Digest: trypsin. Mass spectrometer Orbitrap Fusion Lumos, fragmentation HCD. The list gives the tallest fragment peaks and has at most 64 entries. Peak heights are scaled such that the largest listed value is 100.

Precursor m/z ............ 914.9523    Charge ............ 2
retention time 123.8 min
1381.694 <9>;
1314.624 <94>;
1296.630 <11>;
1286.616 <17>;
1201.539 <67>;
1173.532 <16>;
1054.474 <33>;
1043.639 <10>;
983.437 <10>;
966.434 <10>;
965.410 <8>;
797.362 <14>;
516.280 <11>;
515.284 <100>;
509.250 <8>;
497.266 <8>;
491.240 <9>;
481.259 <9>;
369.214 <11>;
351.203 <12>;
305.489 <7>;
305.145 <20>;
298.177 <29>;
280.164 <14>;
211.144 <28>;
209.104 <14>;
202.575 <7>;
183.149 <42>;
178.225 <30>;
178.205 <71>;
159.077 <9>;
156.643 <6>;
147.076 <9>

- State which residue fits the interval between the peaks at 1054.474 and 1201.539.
  The gap amounts to 147.065; the matching residue is phenylalanine (F) at residue mass 147.068.

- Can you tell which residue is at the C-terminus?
  A (alanine).

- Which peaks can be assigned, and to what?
  - 147.076: y2
- 305.145: y4
- 515.284: y6
- 209.104: b2
- 509.250: b5
- 797.362: b9
- 983.437: b10
- 1054.474: b11
- 1201.539: b12
- 1314.624: b13
- 497.266: y6-H2O
- 491.240: b5-H2O
- 1296.630: b13-H2O
- 159.077: int(SA)
- 183.149: int(IP-CO)
- 211.144: int(IP)
- 280.164: int(PIS-H2O)
- 298.177: int(PIS)
- 369.214: int(PISA)

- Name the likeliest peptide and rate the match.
  AHNSVGSGSWAFIPISAGA 99%

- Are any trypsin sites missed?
  None were missed.

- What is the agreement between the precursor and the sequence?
  The expected m/z is 914.9525, making the error -0.2 ppm.